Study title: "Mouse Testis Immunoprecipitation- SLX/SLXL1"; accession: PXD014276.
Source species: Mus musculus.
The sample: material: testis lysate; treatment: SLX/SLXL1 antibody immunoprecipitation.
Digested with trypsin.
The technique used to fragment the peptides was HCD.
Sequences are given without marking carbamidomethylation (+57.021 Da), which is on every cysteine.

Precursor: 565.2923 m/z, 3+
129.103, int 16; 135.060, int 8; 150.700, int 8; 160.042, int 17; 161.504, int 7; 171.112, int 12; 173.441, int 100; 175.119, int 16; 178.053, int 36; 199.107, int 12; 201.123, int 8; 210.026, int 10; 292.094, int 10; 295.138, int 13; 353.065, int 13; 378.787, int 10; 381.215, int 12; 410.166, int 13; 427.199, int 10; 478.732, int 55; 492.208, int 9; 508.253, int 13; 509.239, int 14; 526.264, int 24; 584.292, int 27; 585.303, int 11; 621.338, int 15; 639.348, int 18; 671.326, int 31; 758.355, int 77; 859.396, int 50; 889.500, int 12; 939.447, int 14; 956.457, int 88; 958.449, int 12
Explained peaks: 171.112 (internal-PT-CO), 175.119 (y1), 199.107 (internal-PT), 201.123 (internal-TV), 410.166 (b4-NH3), 427.199 (b4), 478.732 (y9(2+)), 508.253 (b5-H2O), 509.239 (b5-NH3), 526.264 (b5), 584.292 (y5), 621.338 (b6-H2O), 639.348 (b6), 671.326 (y6), 758.355 (y7), 859.396 (y8), 956.457 (y9)
Leading candidate: NPNTVIVPTSSSGQHR (high, 99%)
Modified residues: none
Elemental formula: C70H116N24O25
Calculated mass: 1692.8543 Da
Precursor mass error: +0.4 ppm
Share of listed intensity explained: 60%
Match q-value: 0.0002
Source protein: Centriolar satellite-associated tubulin polyglutamylase complex regulator 1 (Cstpp1, Q8BHR8)
Species: Mus musculus
Observed mass: 1692.855 Da
Residues the ladder does not order: N1-T4, S12-H15